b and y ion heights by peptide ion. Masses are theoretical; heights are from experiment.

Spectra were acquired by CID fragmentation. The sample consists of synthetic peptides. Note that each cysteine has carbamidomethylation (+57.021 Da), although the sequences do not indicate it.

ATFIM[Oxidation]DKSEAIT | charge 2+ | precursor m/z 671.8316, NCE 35
	mz 233.15 abund 20 [y2]
	mz 433.24 abund 20 [b4]
	mz 520.26 abund 30 [y5]
	mz 555.76 abund 660 [b10^2]
	mz 580.28 abund 60 [b5]
	mz 585.79 abund 30 [y10^2]
	mz 612.30 abund 1000 [b11^2]
	mz 648.36 abund 10 [y6]
	mz 695.31 abund 20 [b6]
	mz 763.38 abund 20 [y7]
	mz 823.40 abund 20 [b7]
	mz 910.42 abund 40 [y8]
	mz 1023.50 abund 10 [y9]
	mz 1039.48 abund 50 [b9]
	mz 1110.51 abund 430 [b10]
	mz 1223.60 abund 20 [b11]

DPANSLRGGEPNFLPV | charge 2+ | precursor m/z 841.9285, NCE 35
	mz 328.22 abund 20 [y3]
	mz 598.28 abund 10 [b6]
	mz 678.32 abund 210 [b13^2]
	mz 686.39 abund 220 [y6]
	mz 734.86 abund 1000 [b14^2]
	mz 754.38 abund 40 [b7]
	mz 783.39 abund 80 [b15^2]
	mz 784.41 abund 20 [y15^2]
	mz 811.41 abund 20 [b8]
	mz 815.43 abund 10 [y7]
	mz 868.43 abund 20 [b9]
	mz 929.47 abund 20 [y9]
	mz 997.47 abund 320 [b10]
	mz 1085.57 abund 20 [y10]
	mz 1208.57 abund 10 [b12]
	mz 1355.63 abund 80 [b13]
	mz 1468.72 abund 650 [b14]
	mz 1470.77 abund 30 [y14]

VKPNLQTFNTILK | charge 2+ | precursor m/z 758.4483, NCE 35
	mz 228.17 abund 20 [b2]
	mz 260.20 abund 20 [y2]
	mz 325.22 abund 20 [b3]
	mz 474.33 abund 20 [y4]
	mz 552.35 abund 10 [b5]
	mz 588.37 abund 20 [y5]
	mz 628.85 abund 10 [b11^2]
	mz 644.87 abund 1000 [y11^2]
	mz 680.41 abund 20 [b6]
	mz 685.40 abund 10 [b12^2]
	mz 708.91 abund 90 [y12^2]
	mz 735.44 abund 70 [y6]
	mz 836.49 abund 120 [y7]
	mz 964.55 abund 100 [y8]
	mz 1077.63 abund 80 [y9]
	mz 1143.62 abund 20 [b10]
	mz 1191.67 abund 30 [y10]
	mz 1256.70 abund 30 [b11]
	mz 1288.73 abund 510 [y11]
	mz 1369.78 abund 40 [b12]

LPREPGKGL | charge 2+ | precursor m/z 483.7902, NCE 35
	mz 189.12 abund 50 [y2]
	mz 211.14 abund 20 [b2]
	mz 317.22 abund 50 [y3]
	mz 367.25 abund 30 [b3]
	mz 374.24 abund 10 [y4]
	mz 378.72 abund 30 [y7^2]
	mz 389.73 abund 1000 [b7^2]
	mz 418.24 abund 580 [b8^2]
	mz 427.25 abund 740 [y8^2]
	mz 471.29 abund 180 [y5]
	mz 496.29 abund 280 [b4]
	mz 593.34 abund 40 [b5]
	mz 650.36 abund 290 [b6]
	mz 756.44 abund 40 [y7]
	mz 778.46 abund 150 [b7]
	mz 835.48 abund 10 [b8]
	mz 853.49 abund 50 [y8]